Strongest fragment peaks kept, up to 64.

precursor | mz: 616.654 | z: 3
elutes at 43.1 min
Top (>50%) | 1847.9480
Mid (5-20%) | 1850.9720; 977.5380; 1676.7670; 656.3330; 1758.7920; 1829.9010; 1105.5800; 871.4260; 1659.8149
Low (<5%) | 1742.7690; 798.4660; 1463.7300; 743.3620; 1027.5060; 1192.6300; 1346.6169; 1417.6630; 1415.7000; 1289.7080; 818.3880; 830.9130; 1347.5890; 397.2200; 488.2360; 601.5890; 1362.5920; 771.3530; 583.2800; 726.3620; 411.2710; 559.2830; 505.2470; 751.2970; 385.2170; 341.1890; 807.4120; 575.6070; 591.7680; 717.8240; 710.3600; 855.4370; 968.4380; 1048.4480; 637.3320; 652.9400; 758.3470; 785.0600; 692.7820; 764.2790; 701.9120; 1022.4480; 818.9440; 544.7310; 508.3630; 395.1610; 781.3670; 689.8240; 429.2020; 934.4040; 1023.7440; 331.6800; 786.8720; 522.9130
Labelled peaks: {"488.24": "y4", "559.28": "y5", "656.33": "y6", "743.36": "y7", "871.43": "y8", "1027.51": "y9", "1463.73": "y12", "385.22": "b3", "977.54": "b7", "1105.58": "b8", "1192.63": "b9", "505.25": "y9-H2O 2+", "781.37": "y13-NH3 2+", "1847.95": "prec"}
Sequence: IRDWHLK[Formyl]QSPASPER (low, 40%)
Observed mass: 1846.940 Da

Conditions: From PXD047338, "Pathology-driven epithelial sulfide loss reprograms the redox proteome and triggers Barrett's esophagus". Species of origin: Homo sapiens. Conditions of this sample: material: esophageal biopsy. Protease for the digest: trypsin. Spectra from timsTOF Pro 2.